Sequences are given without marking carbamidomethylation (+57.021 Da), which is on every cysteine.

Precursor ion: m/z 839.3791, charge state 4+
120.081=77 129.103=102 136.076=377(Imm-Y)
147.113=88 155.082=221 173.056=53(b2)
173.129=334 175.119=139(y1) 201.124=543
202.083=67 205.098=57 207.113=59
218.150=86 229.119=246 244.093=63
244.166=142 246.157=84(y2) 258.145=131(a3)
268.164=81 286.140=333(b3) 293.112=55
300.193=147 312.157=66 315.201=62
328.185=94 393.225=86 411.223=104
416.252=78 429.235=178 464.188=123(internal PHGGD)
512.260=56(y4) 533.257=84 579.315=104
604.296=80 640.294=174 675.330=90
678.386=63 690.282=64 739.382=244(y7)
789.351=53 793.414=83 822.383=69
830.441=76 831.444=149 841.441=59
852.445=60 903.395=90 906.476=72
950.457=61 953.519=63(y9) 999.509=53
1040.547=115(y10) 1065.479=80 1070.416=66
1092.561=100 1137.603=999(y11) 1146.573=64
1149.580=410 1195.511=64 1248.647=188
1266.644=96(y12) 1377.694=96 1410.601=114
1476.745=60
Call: DGLMAYEQDPHGGDPEVNYEPSLTGGLHEAR
Confidence: 0.90
Modifications: none
Elemental formula: C143H212N40O52S
Monoisotopic mass: 3353.4895 Da
Mass error: -0.7 ppm
Share of listed intensity explained: 33%
Bond coverage: 10 of 30
Protein match: catalase (katA1, A0ABY3YXX9)
Protein's organism: Streptomyces rimosus
Stretches of unproven order: D1-G2, M4-Y19, L23-T24, G25-L27, H28-E29

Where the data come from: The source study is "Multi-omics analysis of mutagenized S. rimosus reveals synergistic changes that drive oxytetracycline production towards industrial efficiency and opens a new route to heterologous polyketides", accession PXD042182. Organism(s): Streptomyces rimosus subsp. rimosus. Conditions of this sample: material: cells. Protease used: trypsin. Instrument = Q Exactive HF. Processing: isotope clusters collapsed and converted to charge 1; other peaks left as measured.